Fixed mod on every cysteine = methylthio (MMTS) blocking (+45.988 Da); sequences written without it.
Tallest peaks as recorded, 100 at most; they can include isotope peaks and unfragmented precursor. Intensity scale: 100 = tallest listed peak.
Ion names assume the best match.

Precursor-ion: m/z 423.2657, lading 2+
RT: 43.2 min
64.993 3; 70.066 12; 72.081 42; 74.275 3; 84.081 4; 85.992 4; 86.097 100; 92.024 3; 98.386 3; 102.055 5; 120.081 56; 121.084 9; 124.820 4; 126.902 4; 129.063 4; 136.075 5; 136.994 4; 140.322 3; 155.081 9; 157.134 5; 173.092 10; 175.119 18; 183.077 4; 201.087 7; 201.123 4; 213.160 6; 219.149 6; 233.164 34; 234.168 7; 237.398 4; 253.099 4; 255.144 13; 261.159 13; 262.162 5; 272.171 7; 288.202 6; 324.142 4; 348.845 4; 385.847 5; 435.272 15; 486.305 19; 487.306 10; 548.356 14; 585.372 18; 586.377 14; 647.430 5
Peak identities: 70.066 [imm(P)], 72.081 [imm(V)], 86.097 [imm(L/I)], 120.081 [imm(F)], 121.084 [imm(F) M+1], 175.119 [y1], 201.123 [int(VT)], 233.164 [a2], 234.168 [a2 M+1], 255.144 [y2-NH3], 261.159 [b2], 262.162 [b2 M+1], 272.171 [y2], 486.305 [y4], 487.306 [y4 M+1], 585.372 [y5], 586.377 [y5 M+1]
Assignment: LFVTIPR
Match probability: 85%
Alternative assignments: anything else, probability 15%
Mods: none
Chemical formula: C41H68N10O9
Bond coverage: 4 of 6
Residues the ladder does not order: L1-F2, T4-I5

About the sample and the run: The sample derives from Diaphorina citri. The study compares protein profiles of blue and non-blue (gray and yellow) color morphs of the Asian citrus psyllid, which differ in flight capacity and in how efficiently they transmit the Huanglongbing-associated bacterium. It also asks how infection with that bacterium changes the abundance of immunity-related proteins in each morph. Digestion enzyme: trypsin. Acquired on Q Exactive.